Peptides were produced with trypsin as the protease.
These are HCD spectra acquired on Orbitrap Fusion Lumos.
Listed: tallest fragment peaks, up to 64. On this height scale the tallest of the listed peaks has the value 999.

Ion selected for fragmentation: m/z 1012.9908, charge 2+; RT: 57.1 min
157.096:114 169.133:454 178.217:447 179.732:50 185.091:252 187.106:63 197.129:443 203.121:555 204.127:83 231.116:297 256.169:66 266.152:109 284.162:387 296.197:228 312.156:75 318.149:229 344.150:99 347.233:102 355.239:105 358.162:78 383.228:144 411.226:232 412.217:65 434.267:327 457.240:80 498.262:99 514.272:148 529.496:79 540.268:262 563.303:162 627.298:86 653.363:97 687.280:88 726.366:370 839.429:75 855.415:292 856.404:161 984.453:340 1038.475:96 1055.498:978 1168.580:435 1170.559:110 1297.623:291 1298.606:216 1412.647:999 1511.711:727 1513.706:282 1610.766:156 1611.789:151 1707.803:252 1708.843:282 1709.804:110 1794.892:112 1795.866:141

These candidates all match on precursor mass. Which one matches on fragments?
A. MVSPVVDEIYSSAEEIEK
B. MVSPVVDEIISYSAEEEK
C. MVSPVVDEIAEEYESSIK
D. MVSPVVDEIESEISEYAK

C - MVSPVVDEIAEEYESSIK. b and y ion matches: 11 for A, 11 for B, 18 for C and 12 for D.

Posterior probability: 99%
Labelled peaks:
ion	m/z
int SP-CO	157.096
int PV-CO	169.133
int SP	185.091
int VS	187.106
int PV	197.129
a2	203.121
a2 isotope	204.127
b2	231.116
int VSP-H2O	266.152
int VSP	284.162
int PVV	296.197
b3	318.149
y3	347.233
int DEI	358.162
int VSPV	383.228
int PVVD	411.226
y4	434.267
b5	514.272
int PVVDE	540.268
y5	563.303
y6	726.366
y7	855.415
y8	984.453
y9-NH3	1038.475
y9	1055.498
y10	1168.580
b11	1170.559
y11	1297.623
y12	1412.647
y13	1511.711
y14	1610.766
y15	1707.803
y16	1794.892